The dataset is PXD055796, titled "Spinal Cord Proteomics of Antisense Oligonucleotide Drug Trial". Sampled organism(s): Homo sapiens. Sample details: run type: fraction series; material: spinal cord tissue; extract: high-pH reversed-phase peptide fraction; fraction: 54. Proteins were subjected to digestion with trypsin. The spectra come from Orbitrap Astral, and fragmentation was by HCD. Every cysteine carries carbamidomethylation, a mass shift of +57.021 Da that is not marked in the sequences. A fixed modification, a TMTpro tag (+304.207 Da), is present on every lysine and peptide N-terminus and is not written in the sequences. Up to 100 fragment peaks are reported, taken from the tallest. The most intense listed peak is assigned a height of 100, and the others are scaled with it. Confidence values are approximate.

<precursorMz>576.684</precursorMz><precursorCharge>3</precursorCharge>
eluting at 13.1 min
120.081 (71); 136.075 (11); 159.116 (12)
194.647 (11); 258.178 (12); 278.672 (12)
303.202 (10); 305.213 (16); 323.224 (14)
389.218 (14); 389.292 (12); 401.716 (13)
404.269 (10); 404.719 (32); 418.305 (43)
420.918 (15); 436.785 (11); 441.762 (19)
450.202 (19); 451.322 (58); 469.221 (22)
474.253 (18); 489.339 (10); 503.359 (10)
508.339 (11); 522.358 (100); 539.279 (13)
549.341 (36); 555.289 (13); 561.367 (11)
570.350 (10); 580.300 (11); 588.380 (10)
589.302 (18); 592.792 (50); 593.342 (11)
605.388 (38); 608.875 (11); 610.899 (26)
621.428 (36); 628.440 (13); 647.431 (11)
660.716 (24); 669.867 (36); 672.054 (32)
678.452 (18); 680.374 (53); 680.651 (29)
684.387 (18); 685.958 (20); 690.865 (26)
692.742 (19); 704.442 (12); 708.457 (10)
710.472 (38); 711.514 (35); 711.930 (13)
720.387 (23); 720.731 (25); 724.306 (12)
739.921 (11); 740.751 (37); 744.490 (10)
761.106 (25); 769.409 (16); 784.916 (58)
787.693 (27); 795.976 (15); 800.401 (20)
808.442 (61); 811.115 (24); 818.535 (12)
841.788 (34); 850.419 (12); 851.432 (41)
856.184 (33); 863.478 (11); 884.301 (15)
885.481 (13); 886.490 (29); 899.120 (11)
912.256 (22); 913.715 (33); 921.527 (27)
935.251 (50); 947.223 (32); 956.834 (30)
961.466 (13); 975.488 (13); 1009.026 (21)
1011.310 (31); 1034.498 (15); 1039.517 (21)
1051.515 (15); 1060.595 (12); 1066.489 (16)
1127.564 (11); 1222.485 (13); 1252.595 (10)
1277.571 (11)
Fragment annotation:
305.21 → intact tag
404.27 → y5(2+)
418.31 → b1
451.32 → y1
522.36 → y2
549.34 → b2
621.43 → y3
708.46 → y4
808.44 → b4
921.53 → b5
Peptide: IMMQLVSVAK - almost certain, 99%
Mods: only the fixed ones
Formula: C65[13C]14H140N14[15N]4O19S2
Monoisotopic mass: 1727.0335 Da
Explained intensity: 18%
Species: Homo sapiens
Neutral mass: 1727.030 Da
Residues the ladder does not order: M3-Q4